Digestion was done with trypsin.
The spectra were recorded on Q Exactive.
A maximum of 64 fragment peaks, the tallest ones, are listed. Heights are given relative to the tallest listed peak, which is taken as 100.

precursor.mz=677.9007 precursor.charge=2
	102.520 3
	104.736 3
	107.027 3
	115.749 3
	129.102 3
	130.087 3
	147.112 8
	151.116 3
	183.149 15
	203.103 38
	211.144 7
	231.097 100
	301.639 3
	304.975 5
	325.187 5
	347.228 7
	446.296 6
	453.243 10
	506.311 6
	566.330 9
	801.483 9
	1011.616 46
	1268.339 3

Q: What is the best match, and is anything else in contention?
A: TEIPINQIVSIK (secure, 99%)

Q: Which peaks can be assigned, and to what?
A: 129.10 [y1-H2O]; 130.09 [y1-NH3]; 147.11 [y1]; 183.15 [int. IP-CO]; 203.10 [a2]; 211.14 [int. IP]; 231.10 [b2]; 325.19 [int. PIN]; 347.23 [y3]; 446.30 [y4]; 453.24 [int. PINQ]; 506.31 [y9++]; 566.33 [int. PINQI]; 801.48 [y7]; 1011.62 [y9]

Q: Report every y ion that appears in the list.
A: y1, y3, y4, y7 and y9.

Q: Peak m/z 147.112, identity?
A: m/z 147.112 is y1: the last residue (K), charge 1+.

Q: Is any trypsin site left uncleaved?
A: No site was missed.